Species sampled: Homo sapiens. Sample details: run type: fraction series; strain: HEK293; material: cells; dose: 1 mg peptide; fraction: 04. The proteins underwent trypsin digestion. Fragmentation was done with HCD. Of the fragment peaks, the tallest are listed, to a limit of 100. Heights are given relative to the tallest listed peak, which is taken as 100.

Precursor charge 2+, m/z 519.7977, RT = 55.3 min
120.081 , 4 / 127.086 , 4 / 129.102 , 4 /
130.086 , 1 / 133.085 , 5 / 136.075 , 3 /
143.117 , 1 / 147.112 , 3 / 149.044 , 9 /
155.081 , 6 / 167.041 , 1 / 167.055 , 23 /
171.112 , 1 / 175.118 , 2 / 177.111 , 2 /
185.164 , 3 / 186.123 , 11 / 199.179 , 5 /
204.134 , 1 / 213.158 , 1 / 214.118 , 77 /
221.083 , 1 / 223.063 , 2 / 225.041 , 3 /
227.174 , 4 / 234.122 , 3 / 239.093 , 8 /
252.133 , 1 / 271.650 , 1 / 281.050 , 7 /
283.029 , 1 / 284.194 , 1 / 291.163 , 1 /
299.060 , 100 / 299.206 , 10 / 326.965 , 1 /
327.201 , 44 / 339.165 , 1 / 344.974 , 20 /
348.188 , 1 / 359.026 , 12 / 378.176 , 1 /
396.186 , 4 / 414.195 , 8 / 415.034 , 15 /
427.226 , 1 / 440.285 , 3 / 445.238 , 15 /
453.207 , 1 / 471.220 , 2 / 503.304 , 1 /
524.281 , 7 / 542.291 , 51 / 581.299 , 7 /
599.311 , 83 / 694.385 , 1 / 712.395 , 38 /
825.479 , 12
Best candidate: (+43.01)-AVILGPPGSGK (confidence 99%)
Modified residues: carbamylation on the N-terminus
Precursor mass error: -5.9 ppm
From protein: Adenylate kinase 4, mitochondrial (AK4, P27144)
Protein positions: 8-18
Species: Homo sapiens
Measured neutral mass: 1037.581 Da
Assignments: 127.086 = internal-GP-CO | 129.102 = y1-H2O | 130.086 = y1-NH3 | 143.117 = internal-LG-CO | 147.112 = y1 | 155.081 = internal-GP | 171.112 = internal-LG | 185.164 = internal-VI-CO | 186.123 = a2 | 199.179 = internal-IL-CO | 204.134 = y2 | 213.158 = internal-VI | 214.118 = b2 | 227.174 = internal-IL | 252.133 = internal-GPP | 271.650 = y6++ | 284.194 = internal-ILG | 291.163 = y3 | 299.206 = a3 | 327.201 = b3 | 339.165 = internal-PPGS | 348.188 = y4 | 396.186 = internal-PPGSG | 427.226 = y5-H2O | 440.285 = b4 | 445.238 = y5 | 524.281 = y6-H2O | 542.291 = y6 | 581.299 = y7-H2O | 599.311 = y7 | 694.385 = y8-H2O | 712.395 = y8 | 825.479 = y9